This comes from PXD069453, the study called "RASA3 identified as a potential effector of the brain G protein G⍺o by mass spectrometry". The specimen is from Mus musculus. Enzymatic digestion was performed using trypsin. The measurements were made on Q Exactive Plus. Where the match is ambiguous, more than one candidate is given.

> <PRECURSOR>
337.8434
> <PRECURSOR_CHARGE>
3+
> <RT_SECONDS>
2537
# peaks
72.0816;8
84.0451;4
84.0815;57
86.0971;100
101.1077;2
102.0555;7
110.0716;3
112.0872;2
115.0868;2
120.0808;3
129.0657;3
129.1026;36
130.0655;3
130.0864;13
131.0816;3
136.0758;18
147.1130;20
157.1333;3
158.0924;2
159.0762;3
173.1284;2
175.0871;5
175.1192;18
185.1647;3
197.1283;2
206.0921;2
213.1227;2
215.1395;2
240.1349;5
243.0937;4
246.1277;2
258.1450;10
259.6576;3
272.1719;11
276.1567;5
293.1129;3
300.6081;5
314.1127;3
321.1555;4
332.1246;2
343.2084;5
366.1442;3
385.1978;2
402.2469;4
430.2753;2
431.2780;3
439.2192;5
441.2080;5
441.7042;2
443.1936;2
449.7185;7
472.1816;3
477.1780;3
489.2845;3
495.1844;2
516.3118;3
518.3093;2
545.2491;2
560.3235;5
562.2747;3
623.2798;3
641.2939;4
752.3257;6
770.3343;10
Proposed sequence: IKEW[Oxidation]YEK, probability 0.90
Mods: oxidation on W4
Molecular formula: C48H70N10O14
Mass error: +1.1 ppm
Share of listed intensity explained: 70%
Cleavages seen: 6 of 6
Observed mass: 1010.508 Da
Identified fragments: 84.0451 -> imm E-H2O | 84.0815 -> imm K-NH3 | 86.0971 -> imm L/I | 101.1077 -> imm K | 102.0555 -> imm E | 129.1026 -> y1-H2O | 130.0655 -> y2-NH3^2 | 130.0864 -> y1-NH3 | 136.0758 -> imm Y | 147.1130 -> y1 | 258.1450 -> y2-H2O | 276.1567 -> y2 | 293.1129 -> int. YE | 314.1127 -> int. EW[Oxidation]-H2O | 321.1555 -> y4^2 | 332.1246 -> int. EW[Oxidation] | 366.1442 -> int. W[Oxidation]Y | 439.2192 -> y3 | 441.2080 -> y6-NH3^2 | 449.7185 -> y6^2 | 477.1780 -> int. EW[Oxidation]Y-H2O | 495.1844 -> int. EW[Oxidation]Y | 623.2798 -> y4-H2O | 641.2939 -> y4 | 752.3257 -> y5-H2O | 770.3343 -> y5